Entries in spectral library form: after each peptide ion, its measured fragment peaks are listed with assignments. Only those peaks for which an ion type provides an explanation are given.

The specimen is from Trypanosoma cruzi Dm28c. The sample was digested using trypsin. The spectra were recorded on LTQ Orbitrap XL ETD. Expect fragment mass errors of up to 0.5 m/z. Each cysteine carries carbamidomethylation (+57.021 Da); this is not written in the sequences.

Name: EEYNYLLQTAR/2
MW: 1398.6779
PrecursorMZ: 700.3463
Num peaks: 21
347.20 25 y3
457.25 13 y4-H2O
475.27 71 y4
476.26 13 y4 iso1
518.18 24 b4-H2O
570.30 11 y5-H2O
571.49 14 y9^2
588.37 100 y5
589.41 16 y5 iso1
671.25 8 a5
794.30 34 b6-H2O
812.40 9 b6
864.49 30 y7
865.49 15 y7 iso1
907.36 15 b7-H2O
925.51 11 b7
978.57 10 y8
979.56 8 y8 iso1
1053.39 5 b8
1124.60 5 y9-NH3
1141.54 10 y9
ID confidence: confident